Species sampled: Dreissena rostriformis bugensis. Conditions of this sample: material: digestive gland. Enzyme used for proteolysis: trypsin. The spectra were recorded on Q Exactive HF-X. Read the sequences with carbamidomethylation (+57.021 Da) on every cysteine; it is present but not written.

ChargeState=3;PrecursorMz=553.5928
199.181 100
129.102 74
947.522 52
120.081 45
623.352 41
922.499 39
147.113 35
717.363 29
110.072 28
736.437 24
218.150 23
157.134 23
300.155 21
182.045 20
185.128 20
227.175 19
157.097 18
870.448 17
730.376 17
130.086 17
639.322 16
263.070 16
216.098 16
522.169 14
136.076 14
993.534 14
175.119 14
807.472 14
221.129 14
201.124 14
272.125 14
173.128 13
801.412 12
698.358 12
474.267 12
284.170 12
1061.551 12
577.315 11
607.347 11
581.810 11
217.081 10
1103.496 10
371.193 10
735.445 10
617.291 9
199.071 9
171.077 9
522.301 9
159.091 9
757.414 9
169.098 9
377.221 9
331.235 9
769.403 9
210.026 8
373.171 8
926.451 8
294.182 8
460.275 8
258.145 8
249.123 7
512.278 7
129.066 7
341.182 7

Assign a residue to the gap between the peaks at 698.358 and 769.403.
That is a gap of 71.045, so it matches alanine (A) (residue mass 71.037).

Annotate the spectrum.
y1 = 147.113 | y2 = 284.170 | y4 = 512.278 | y5 = 698.358 | y6 = 769.403 | y7 = 870.448 | b2 = 263.070 | b4 = 522.169 | y1-H2O = 129.102 | y1-NH3 = 130.086 | b2-CH4SO = 199.071 | imm H = 110.072 | imm W = 159.091

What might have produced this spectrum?
DM[+15.9949]VCPAVTAWDLHK
Estimated probability: 0.99